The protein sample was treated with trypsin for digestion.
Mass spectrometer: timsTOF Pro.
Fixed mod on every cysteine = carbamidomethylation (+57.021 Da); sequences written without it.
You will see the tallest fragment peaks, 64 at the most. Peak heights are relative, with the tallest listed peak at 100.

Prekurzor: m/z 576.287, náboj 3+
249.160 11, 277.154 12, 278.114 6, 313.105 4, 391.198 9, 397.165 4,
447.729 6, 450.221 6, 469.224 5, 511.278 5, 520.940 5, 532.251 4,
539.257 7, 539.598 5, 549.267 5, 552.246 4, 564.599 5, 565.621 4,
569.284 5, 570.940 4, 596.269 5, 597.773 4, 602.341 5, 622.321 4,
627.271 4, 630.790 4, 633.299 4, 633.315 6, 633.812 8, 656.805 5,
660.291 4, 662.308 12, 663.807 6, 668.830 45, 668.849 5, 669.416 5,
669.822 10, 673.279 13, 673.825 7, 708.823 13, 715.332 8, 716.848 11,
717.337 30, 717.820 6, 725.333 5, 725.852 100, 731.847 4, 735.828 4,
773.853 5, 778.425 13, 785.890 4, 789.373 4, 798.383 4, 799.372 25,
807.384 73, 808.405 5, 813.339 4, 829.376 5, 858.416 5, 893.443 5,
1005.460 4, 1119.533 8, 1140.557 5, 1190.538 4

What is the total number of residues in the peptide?
The peptide has 14 residues.

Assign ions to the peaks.
622.321 is y5 | 778.425 is y6 | 893.443 is y7 | 511.278 is y8++ | 633.315 is y10++ | 668.830 is y11++ | 725.852 is y12++ | 807.384 is y13++ | 277.154 is b2 | 391.198 is b3 | 1119.533 is y9-NH3 | 716.848 is y12-H2O++ | 717.337 is y12-NH3++ | 798.383 is y13-H2O++ | 725.333 is b12-NH3++ | 249.160 is a2 | 278.114 is int YN | 532.251 is int DRPY | 633.812 is y10++ iso1

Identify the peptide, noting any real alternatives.
LYNAEDKDRPYTNK (prob. 0.99)

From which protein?
Protein kinase domain-containing protein (QVE165_LOCUS7043, A0A813WB27, Adineta steineri), residues 501 to 514; the same sequence is also encoded elsewhere (other genes: 4).

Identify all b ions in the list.
b2 and b3.

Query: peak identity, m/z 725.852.
Ion: y12++. m/z: 725.852. Corresponds to the last 12 residues (NAEDKDRPYTNK), charge 2+.

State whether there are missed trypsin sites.
It contains 1, located after K7.